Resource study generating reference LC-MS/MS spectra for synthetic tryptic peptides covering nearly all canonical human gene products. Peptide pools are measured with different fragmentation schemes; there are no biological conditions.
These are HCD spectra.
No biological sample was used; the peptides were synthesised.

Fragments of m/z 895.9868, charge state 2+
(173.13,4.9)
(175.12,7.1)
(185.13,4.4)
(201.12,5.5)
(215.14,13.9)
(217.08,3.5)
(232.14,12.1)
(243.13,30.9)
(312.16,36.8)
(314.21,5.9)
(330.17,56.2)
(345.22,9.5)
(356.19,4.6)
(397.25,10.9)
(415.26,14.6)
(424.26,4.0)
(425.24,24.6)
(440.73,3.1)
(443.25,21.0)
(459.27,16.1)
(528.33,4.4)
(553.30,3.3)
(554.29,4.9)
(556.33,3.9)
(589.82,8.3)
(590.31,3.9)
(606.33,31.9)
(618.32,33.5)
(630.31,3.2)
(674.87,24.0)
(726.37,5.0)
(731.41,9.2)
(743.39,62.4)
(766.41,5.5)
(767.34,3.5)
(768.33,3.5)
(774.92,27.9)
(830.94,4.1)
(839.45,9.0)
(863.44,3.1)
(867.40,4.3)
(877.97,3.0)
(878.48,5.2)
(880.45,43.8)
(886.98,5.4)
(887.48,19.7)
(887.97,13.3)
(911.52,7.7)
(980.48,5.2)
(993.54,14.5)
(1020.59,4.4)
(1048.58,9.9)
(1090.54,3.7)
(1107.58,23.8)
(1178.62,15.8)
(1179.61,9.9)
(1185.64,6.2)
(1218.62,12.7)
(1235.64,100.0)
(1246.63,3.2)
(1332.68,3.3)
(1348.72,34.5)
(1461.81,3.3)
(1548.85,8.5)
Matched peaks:
ion	m/z
y1 +R	175.12
y2 +G	232.14
y3 +L	345.22
y4 +N	459.27
y5 +F	606.33
y6 +H	743.39
y7 +H	880.45
y8 +L	993.54
y9 +N	1107.58
y9++	554.29
y10 +A	1178.62
y10++	589.82
y11 +G	1235.64
y11++	618.32
y12 +I	1348.72
y12++	674.87
y13 +L	1461.81
y13++	731.41
y14 +S	1548.85
y14++	774.92
y15++ +E	839.45
b2 +IE	243.13
b3 +S	330.17
b4 +L	443.25
b5 +I	556.33
b9	911.52
b10 +H	1048.58
b11 +H	1185.64
y6-NH3	726.37
y9-NH3	1090.54
y11-NH3	1218.62
y14-NH3++	766.41
y15-NH3++	830.94
b3-H2O	312.16
b4-H2O	425.24
a2	215.14
a4	415.26
prec-H2O++	886.98
prec-NH3++	887.48
internal SL-CO	173.13
internal SL	201.12
internal ES	217.08
internal SLI	314.21
internal IGAN	356.19
Ranking:
1) IESLIGANLHHFNLGR | 0.99
Monoisotopic mass: 1789.9588 Da
Matched intensity: 89%
Neutral mass: 1789.959 Da